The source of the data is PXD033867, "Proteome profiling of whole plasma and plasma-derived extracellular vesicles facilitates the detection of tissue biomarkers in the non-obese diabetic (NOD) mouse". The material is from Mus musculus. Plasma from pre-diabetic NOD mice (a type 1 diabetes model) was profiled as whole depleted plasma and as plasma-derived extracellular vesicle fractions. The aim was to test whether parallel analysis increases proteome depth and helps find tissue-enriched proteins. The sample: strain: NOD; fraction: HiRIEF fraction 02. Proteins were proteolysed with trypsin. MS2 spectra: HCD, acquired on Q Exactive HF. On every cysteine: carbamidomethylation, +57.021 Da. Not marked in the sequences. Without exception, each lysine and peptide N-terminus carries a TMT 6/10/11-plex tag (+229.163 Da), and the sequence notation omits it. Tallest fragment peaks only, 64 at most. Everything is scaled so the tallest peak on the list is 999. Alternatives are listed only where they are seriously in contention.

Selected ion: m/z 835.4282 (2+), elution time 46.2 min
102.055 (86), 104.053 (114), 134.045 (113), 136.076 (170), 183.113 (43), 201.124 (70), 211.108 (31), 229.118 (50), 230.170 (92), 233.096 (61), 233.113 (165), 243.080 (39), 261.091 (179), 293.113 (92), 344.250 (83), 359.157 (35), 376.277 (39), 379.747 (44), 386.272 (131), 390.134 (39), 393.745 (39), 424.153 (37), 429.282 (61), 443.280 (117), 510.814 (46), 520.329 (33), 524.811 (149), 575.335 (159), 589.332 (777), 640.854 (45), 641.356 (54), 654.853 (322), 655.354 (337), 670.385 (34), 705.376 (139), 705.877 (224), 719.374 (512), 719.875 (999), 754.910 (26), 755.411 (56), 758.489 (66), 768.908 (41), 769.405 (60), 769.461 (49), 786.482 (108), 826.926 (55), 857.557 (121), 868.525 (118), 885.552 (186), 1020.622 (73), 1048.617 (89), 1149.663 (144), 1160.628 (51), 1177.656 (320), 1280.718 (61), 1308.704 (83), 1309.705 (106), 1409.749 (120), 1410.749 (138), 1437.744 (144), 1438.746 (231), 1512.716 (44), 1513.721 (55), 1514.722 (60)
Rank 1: RPFGVVYEMEVD, probability 0.99
Formula: C73[13C]4H117N16[15N]O22S
Mass error: +2.0 ppm
Cleavages seen: 8 of 11
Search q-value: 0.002
Taxon: Mus musculus
Measured neutral mass: 1668.842 Da
Annotated peaks:
| m/z | ion |
|---|---|
| 102.055 | imm(E) |
| 104.053 | imm(M) |
| 134.045 | y1 |
| 136.076 | imm(Y) |
| 201.124 | int(EV-CO) |
| 211.108 | int(EV-H2O) |
| 229.118 | int(EV) |
| 230.170 | tag ion |
| 233.096 | int(EM-CO) |
| 233.113 | y2 |
| 243.080 | int(EM-H2O) |
| 261.091 | int(EM) |
| 293.113 | int(YE) |
| 386.272 | b1 |
| 390.134 | int(EME) |
| 424.153 | int(YEM) |
| 443.280 | b6++ |
| 524.811 | b7++ |
| 589.332 | b8++ |
| 654.853 | b9++ |
| 655.354 | b9++ iso1 |
| 670.385 | b4-NH3 |
| 719.374 | b10++ |
| 758.489 | a5 |
| 768.908 | b11++ |
| 769.405 | b11++ iso1 |
| 769.461 | b5-NH3 |
| 786.482 | b5 |
| 857.557 | a6 |
| 868.525 | b6-NH3 |
| 885.552 | b6 |
| 1020.622 | a7 |
| 1048.617 | b7 |
| 1149.663 | a8 |
| 1160.628 | b8-NH3 |
| 1177.656 | b8 |
| 1308.704 | b9 |
| 1309.705 | b9 iso1 |
| 1409.749 | a10 |
| 1410.749 | a10 iso1 |
| 1437.744 | b10 |
| 1438.746 | b10 iso1 |